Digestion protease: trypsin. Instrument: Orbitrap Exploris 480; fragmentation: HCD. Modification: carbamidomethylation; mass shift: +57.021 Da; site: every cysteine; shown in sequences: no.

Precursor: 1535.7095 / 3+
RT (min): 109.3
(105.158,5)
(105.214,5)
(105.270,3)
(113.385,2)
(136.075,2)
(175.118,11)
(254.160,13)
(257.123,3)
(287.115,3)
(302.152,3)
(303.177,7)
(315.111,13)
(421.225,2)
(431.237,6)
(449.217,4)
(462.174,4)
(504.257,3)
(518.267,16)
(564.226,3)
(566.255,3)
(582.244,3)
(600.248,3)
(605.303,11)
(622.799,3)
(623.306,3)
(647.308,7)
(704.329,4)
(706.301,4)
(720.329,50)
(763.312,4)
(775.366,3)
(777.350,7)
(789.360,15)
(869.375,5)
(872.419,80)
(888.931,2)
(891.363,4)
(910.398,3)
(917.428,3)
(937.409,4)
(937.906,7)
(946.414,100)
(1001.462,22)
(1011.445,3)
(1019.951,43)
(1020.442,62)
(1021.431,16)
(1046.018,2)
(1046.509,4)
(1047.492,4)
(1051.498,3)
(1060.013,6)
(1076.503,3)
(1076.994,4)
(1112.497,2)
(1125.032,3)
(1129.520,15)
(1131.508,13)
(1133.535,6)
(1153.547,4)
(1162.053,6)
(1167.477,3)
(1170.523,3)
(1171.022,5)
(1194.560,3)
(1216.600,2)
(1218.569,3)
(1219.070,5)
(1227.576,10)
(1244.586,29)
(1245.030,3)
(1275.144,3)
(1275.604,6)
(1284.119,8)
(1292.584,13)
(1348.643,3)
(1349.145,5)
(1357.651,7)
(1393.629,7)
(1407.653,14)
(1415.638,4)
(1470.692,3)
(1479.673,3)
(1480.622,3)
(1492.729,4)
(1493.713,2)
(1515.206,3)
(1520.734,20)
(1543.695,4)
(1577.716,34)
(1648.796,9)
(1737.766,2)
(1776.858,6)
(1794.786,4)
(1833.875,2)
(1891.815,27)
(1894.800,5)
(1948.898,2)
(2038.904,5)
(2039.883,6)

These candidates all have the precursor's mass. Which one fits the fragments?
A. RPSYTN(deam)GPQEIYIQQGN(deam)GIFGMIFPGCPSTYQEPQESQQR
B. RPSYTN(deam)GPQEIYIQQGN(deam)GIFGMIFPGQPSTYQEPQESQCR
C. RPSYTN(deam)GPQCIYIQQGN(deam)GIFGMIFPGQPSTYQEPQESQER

RPSYTN(deam)GPQEIYIQQGN(deam)GIFGMIFPGCPSTYQEPQESQQR, choice A.

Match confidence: confident
Interpreted peaks:
946.414	y(16)^2
872.419	y(7)
720.329	b(6)
1019.951	y(17)^2
1577.716	y(13)
1244.586	b(11)
1891.815	y(16)
1001.462	y(8)
1520.734	b(13)
518.267	y(4)
789.360	y(13)^2
1129.520	y(9)
1407.653	b(12)
254.160	b(2)
1131.508	b(10)
315.111	int. PGC
1292.584	y(10)
175.118	y(1)
605.303	b(5)
1227.576	b(22)^2
1648.796	b(14)
1284.119	b(23)^2
777.350	b(7)
1357.651	b(24)^2
647.308	y(5)
937.906	y(16)-NH3^2
1393.629	y(11)
303.177	y(2)
1162.053	b(21)^2
1133.535	b(20)^2
1060.013	b(19)^2
431.237	y(3)
1776.858	b(15)
1275.604	b(23)-NH3^2
2038.904	y(17)
1219.070	b(22)-NH3^2
1171.022	y(20)^2 isotope
1349.145	b(24)-NH3^2
869.375	y(14)^2
704.329	b(12)^2
937.409	y(16)-H2O^2
706.301	int. PSTYQE
1153.547	b(21)-NH3^2
1794.786	y(15)
449.217	int. IFGM
1051.498	b(19)-NH3^2
504.257	b(4)
566.255	b(10)^2
917.428	b(16)^2
1011.445	y(17)-NH3^2
1125.032	b(20)-NH3^2
1170.523	y(20)^2
775.366	y(6)
1218.569	b(22)-H2O^2
302.152	int. GMI
1348.643	b(24)-H2O^2
257.123	int. QQ
564.226	int. PSYTN(deam)
1076.503	y(18)^2
622.799	b(11)^2
1216.600	a(11)
1948.898	b(17)
136.075	imm(Y)
1833.875	b(16)
1112.497	y(9)-NH3
888.931	b(15)^2
1737.766	y(14)